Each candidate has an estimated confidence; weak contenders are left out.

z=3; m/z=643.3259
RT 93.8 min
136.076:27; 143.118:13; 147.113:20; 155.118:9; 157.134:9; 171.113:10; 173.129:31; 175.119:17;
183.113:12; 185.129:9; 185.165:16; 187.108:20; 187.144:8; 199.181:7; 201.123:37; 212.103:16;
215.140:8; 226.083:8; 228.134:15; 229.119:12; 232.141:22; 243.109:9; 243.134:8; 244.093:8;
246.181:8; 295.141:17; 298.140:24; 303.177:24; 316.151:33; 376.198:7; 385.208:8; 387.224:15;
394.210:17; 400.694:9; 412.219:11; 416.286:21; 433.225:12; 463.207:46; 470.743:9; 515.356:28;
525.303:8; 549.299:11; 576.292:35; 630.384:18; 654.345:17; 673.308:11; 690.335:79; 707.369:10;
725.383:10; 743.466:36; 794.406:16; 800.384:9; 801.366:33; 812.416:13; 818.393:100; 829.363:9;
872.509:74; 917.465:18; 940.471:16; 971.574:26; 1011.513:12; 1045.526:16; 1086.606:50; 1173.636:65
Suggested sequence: NPTVLEASAGAVQNLC[Carbamidomethyl]AGR
Assignment confidence: 98%
Other candidates: none found
Mods: carbamidomethylation on C16
Formula: C79H134N26O28S
Calculated mass: 1926.9582 Da
Precursor mass error: -1.2 ppm
Matched intensity: 53%
Cleavages seen: 16 of 18
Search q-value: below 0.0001
Stretches of unproven order: N1-P2, T3-V4
Peak annotations:
136.076:27 = none; 143.118:13 = internal AV-CO; 147.113:20 = none; 155.118:9 = none; 157.134:9 = none; 171.113:10 = internal AV; 173.129:31 = internal TV-CO; 175.119:17 = y1;
183.113:12 = internal TV-H2O; 185.129:9 = none; 185.165:16 = none; 187.108:20 = none; 187.144:8 = none; 199.181:7 = none; 201.123:37 = internal TV; 212.103:16 = b2;
215.140:8 = internal LE-CO; 226.083:8 = none; 228.134:15 = internal VQ; 229.119:12 = none; 232.141:22 = y2; 243.109:9 = internal QN; 243.134:8 = internal LE; 244.093:8 = none;
246.181:8 = none; 295.141:17 = b3-H2O; 298.140:24 = none; 303.177:24 = y3; 316.151:33 = none; 376.198:7 = none; 385.208:8 = none; 387.224:15 = none;
394.210:17 = b4-H2O; 400.694:9 = none; 412.219:11 = b4; 416.286:21 = none; 433.225:12 = none; 463.207:46 = y4; 470.743:9 = none; 515.356:28 = none;
525.303:8 = b5; 549.299:11 = none; 576.292:35 = y5; 630.384:18 = none; 654.345:17 = b6; 673.308:11 = y6-NH3; 690.335:79 = y6; 707.369:10 = b7-H2O;
725.383:10 = b7; 743.466:36 = none; 794.406:16 = b8-H2O; 800.384:9 = none; 801.366:33 = y7-NH3; 812.416:13 = b8; 818.393:100 = y7; 829.363:9 = none;
872.509:74 = none; 917.465:18 = y8; 940.471:16 = b10; 971.574:26 = none; 1011.513:12 = b11; 1045.526:16 = y10; 1086.606:50 = none; 1173.636:65 = none

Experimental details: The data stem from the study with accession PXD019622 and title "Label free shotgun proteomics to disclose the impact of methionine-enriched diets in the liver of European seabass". Biological source: Dicentrarchus labrax. Conditions of this sample: material: liver; time: 85 days of feeding. Digestion of the proteins employed trypsin. Measured on Q Exactive.